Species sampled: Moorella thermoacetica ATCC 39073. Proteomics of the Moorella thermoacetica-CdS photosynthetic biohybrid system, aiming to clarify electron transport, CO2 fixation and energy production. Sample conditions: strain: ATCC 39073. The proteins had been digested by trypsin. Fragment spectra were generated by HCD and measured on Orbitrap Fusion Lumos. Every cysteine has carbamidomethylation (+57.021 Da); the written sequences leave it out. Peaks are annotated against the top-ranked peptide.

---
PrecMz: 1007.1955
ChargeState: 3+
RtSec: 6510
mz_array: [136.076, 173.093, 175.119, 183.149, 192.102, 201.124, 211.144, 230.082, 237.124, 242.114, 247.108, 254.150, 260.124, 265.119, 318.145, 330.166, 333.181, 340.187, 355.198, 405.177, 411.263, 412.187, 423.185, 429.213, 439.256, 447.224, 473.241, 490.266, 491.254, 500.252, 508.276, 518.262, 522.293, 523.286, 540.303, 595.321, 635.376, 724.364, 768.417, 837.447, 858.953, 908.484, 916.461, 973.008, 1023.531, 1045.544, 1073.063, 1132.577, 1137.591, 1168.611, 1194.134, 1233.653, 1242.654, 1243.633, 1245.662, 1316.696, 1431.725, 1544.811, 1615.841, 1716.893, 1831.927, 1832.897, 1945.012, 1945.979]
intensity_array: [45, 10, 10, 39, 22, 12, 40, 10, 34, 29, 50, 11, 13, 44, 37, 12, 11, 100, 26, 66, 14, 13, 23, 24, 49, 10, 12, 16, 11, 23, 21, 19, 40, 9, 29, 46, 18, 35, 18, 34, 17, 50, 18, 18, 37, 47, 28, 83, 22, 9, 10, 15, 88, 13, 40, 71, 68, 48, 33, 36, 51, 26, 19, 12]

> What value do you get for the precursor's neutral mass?
In daltons, 3018.565, from (m/z − 1.00728) × 3.

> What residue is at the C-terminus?
Arginine [R].

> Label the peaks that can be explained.
y1+ +R at 175.119, y5+ at 595.321, y6+ +E at 724.364, y7+ +I at 837.447, y8+ +A at 908.484, y9+ +H at 1045.544, y10+ +S at 1132.577, y11+ +L at 1245.662, y12+ +A at 1316.696, y13+ +D at 1431.725, y14+ +L at 1544.811, y15+ +A at 1615.841, y16+ +T at 1716.893, y16++ at 858.953, y17+ +D at 1831.927, y17++ at 916.461, y18+ +I at 1945.012, y18++ at 973.008, y19++ +T at 1023.531, y20++ +V at 1073.063, y21++ +E at 1137.591, y22++ +L at 1194.134, y23++ +P at 1242.654, b2+ +YT at 265.119, b4+ +AS at 423.185, y23-H2O++ at 1233.653, b2-H2O+ at 247.108, b3-H2O+ at 318.145, b4-H2O+ at 405.177, b5-H2O+ at 518.262, a2+ at 237.124, TA internal at 173.093, LP-CO internal at 183.149, SL internal at 201.124, LP internal at 211.144, TAS-H2O internal at 242.114, TAS internal at 260.124, EVT internal at 330.166, PLE internal at 340.187, SLPL internal at 411.263, PLEV internal at 439.256, PLEVT internal at 540.303, immonium Y at 136.076

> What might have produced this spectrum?
YTASLPLEVTIDTALDALSHAIEGYLSR
Estimated probability: 0.99
Close rivals: none

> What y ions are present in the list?
y1, y5, y6, y7, y8, y9, y10, y11, y12, y13, y14, y15, y16, y17, y18, y19, y20, y21, y22 and y23.

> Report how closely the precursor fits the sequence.
Theory gives m/z 1007.1923; the error is then +3.2 ppm.